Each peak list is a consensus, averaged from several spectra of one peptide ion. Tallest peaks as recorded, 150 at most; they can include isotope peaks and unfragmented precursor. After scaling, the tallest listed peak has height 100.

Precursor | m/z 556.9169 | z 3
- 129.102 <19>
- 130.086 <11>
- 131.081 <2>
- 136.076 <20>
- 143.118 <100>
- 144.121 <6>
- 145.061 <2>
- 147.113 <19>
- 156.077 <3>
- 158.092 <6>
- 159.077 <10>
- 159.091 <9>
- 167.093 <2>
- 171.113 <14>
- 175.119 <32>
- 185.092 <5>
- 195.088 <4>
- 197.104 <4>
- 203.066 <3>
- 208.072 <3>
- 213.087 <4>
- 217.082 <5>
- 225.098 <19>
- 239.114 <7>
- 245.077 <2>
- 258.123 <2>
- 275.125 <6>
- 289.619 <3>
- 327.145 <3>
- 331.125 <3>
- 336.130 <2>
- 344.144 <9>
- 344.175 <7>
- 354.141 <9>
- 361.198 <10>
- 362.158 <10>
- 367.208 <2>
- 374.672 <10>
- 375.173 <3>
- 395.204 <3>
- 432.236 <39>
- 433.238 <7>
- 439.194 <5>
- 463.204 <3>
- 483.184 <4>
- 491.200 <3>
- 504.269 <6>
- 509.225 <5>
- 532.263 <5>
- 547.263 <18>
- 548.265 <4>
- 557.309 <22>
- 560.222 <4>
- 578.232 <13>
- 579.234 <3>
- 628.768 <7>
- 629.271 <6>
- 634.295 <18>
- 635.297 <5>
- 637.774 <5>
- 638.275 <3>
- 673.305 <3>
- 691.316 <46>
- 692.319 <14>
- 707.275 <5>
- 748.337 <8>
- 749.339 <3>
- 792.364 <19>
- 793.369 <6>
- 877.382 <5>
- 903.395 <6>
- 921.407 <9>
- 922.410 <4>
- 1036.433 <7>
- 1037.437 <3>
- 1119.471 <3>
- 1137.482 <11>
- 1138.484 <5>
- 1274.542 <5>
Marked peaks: int(TG-CO) at 131.081, a2 at 143.118, a2 isotope at 144.121, int(GS) at 145.061, y1-NH3 at 158.092, int(TG) at 159.077, imm W at 159.091, b2 at 171.113, y1 at 175.119, int(SH-CO) at 197.104, int(SD) at 203.066, int(TD) at 217.082, int(SH) at 225.098, int(HT) at 239.114, int(DE) at 245.077, int(AW) at 258.123, int(HH) at 275.125, int(GSDA) at 331.125, int(HTD-H2O) at 336.130, int(SHH-H2O) at 344.144, y2-NH3 at 344.175, int(HTD) at 354.141, y2 at 361.198, int(SHH) at 362.158, a4 at 367.208, b7^2 at 374.672, b7^2 isotope at 375.173, b4 at 395.204, y3 at 432.236, y3 isotope at 433.238, b8^2 at 439.194, int(SHHT) at 463.204, int(HTDE) at 483.184, int(HHTD) at 491.200, a5 at 504.269, b10-H2O^2 at 509.225, b5 at 532.263, y4 at 547.263, y4 isotope at 548.265, y11-H2O^2 at 628.768, y11-H2O^2 isotope at 629.271, y5 at 634.295, y5 isotope at 635.297, y11^2 at 637.774, y11^2 isotope at 638.275, y6-H2O at 673.305, y6 at 691.316, y6 isotope at 692.319, b7 at 748.337, b7 isotope at 749.339, y7 at 792.364, y7 isotope at 793.369, b8 at 877.382, y8-H2O at 903.395, y8 at 921.407, y8 isotope at 922.410, y9 at 1036.433, y9 isotope at 1037.437, y10-H2O at 1119.471, y10 at 1137.482, y10 isotope at 1138.484, y11 at 1274.542
Rank 1: GISHHTDETGSDAWR - 99%
Modified residues: none | Formula: C69H101N23O26 | Source protein: Delta-aminolevulinic acid dehydratase (hemB, P0ACB2)

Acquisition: Sample species: Escherichia coli. Spectra were acquired by HCD fragmentation.